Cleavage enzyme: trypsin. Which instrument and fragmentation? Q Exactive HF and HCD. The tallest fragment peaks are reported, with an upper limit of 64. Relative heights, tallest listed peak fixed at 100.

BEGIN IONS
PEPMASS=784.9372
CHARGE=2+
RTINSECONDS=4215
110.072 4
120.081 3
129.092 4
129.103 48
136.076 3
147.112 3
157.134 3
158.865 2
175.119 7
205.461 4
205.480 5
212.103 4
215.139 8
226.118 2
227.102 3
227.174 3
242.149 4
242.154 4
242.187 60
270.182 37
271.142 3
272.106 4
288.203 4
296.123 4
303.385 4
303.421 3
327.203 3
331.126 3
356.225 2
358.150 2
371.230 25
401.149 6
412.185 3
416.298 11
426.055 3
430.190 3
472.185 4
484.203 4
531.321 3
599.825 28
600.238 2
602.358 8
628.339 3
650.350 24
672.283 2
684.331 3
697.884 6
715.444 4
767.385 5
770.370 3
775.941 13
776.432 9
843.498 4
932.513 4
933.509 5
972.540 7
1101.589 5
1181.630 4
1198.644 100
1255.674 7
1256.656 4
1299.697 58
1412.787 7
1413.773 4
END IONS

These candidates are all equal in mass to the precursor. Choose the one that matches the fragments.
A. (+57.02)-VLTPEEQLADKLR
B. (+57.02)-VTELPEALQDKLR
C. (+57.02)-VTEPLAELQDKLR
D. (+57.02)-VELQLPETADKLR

The answer is A, (+57.02)-VLTPEEQLADKLR.

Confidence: 85%
Ion assignments:
- 129.103: a1
- 175.119: y1
- 215.139: internal LT
- 227.102: internal PE
- 242.149: internal QL
- 242.187: a2
- 270.182: b2
- 288.203: y2
- 371.230: b3
- 416.298: y3
- 484.203: internal PEEQ
- 531.321: y4
- 599.825: y10^2
- 602.358: y5
- 650.350: y11^2
- 697.884: b12^2
- 715.444: y6
- 775.941: p-H2O^2
- 776.432: p-NH3^2
- 843.498: y7
- 972.540: y8
- 1101.589: y9
- 1181.630: y10-NH3
- 1198.644: y10
- 1299.697: y11
- 1412.787: y12